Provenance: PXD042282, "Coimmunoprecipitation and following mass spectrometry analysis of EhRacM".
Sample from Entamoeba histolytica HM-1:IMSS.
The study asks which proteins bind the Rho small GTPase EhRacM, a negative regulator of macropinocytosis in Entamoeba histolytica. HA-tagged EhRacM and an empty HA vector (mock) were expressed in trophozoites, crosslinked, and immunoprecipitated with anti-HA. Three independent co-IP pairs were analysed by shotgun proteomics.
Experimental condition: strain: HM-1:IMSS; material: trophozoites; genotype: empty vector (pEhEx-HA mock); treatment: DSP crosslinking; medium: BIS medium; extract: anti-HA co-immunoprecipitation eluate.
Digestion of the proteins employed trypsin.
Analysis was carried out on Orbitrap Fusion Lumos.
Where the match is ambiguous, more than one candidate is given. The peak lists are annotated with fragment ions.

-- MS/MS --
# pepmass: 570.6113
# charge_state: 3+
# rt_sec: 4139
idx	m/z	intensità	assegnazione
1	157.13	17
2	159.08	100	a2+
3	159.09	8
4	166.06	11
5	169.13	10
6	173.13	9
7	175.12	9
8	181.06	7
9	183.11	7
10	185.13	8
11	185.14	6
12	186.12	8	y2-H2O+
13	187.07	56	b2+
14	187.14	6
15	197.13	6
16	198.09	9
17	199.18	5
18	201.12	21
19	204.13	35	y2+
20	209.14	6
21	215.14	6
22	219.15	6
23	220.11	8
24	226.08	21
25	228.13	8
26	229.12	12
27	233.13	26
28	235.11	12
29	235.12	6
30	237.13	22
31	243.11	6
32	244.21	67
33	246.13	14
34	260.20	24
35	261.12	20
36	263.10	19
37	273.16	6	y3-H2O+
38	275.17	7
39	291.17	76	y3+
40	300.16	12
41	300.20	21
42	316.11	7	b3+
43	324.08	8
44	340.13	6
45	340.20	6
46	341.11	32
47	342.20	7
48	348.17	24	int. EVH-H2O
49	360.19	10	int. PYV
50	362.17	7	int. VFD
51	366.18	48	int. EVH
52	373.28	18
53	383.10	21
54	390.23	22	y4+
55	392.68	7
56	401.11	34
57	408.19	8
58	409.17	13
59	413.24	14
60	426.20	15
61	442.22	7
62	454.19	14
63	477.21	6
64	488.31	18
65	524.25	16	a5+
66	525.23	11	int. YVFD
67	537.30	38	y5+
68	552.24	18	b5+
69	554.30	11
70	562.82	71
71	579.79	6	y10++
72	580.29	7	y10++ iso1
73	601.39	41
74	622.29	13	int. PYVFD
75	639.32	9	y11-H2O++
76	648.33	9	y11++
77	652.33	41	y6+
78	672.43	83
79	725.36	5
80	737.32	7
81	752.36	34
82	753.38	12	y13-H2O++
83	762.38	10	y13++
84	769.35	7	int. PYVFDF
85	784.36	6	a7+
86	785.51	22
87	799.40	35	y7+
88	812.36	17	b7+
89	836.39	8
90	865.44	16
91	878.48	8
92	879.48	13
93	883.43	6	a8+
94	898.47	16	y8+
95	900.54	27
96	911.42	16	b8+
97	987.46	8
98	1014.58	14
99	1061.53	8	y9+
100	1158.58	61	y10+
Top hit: GEEVHPYVFDFVSGK (confidence 0.99)
Modifications: none | Molecular formula: C80H112N18O24 | Mass error: +1.4 ppm | Matched intensity: 42% | Backbone bonds with an ion: 12 of 14 | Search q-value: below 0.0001 | Species: Entamoeba histolytica | Observed mass: 1708.812 Da | Order not fixed by the main ion series: G1-E2, G14-K15